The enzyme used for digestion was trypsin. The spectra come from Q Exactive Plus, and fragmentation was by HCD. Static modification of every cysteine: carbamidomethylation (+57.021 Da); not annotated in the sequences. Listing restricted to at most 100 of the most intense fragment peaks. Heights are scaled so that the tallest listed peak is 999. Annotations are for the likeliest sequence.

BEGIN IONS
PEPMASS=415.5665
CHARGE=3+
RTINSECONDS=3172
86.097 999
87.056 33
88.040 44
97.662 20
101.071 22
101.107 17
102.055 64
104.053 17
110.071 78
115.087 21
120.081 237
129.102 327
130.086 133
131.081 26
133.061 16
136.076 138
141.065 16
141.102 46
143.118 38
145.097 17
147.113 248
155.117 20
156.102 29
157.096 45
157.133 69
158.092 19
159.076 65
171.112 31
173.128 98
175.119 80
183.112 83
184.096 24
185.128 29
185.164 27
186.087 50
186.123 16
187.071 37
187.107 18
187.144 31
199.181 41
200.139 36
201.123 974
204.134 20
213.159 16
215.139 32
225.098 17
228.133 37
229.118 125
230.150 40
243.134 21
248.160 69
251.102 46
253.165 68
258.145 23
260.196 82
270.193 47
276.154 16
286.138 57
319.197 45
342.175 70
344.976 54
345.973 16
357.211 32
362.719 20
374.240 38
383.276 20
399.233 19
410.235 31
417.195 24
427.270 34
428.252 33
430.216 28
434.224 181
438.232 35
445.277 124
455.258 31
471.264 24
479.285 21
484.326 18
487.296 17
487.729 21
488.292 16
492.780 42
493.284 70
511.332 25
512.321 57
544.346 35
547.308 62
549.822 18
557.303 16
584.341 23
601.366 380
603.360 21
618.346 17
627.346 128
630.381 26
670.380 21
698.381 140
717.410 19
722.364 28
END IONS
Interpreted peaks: 147.113 = y(1) | 248.160 = y(2) | 319.197 = y(3) | 434.224 = y(4) | 547.308 = y(5) | 618.346 = y(6) | 270.193 = b(2) | 383.276 = b(3) | 512.321 = b(4) | 627.346 = b(5) | 698.381 = b(6) | 129.102 = y(1)-18 | 130.086 = y(1)-17 | 230.150 = y(2)-18 | 417.195 = y(4)-17 | 557.303 = y(10)-18(2+) | 253.165 = b(2)-17 | 484.326 = a(4) | 399.233 = internal-RIE | 86.097 = Imm-L/I | 88.040 = Imm-D | 101.107 = Imm-K | 102.055 = Imm-E
ID: LRIEDALN(deam)ATK
Conf.: 99%
Next best: -
Formula: C53H93N15O19; Precursor mass error: +0.4 ppm; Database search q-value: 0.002; Order not shown by the fragments: L1-R2